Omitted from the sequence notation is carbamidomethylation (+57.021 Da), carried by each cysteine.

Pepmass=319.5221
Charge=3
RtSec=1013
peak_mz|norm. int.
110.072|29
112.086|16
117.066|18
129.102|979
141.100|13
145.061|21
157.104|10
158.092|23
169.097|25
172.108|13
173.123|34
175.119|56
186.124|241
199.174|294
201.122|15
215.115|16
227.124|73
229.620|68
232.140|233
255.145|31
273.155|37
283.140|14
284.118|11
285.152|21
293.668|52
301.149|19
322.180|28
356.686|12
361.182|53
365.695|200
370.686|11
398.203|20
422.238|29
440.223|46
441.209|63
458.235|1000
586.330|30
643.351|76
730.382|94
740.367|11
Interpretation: SILGKPADR, probability 99%
Elemental formula: C41H73N13O13 | Precursor mass error: -0.6 ppm | Intensity explained: 38% | Bond coverage: 6 of 8 | Neutral mass: 955.544 Da | Order not shown by the fragments: S1-I2, A7-D8
Peak identities: 458.24 [y4]; 643.35 [y6]; 229.62 [y4^2]; 441.21 [y4-17]; 175.12 [y1]; 361.18 [y3]; 293.67 [y5^2]; 440.22 [y4-18]; 586.33 [y5]; 322.18 [y6^2]; 158.09 [y1-17]; 285.15 [y5-17^2]; 112.09 [immonium R-17]; 201.12 [b2]

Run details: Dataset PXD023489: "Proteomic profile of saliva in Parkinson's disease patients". The sample was sourced from Homo sapiens. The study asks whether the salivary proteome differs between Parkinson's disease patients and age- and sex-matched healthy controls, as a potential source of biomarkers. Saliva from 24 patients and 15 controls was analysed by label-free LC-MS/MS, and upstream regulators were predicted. Sample conditions: material: saliva. Cleaved with trypsin. Which instrument? Q Exactive.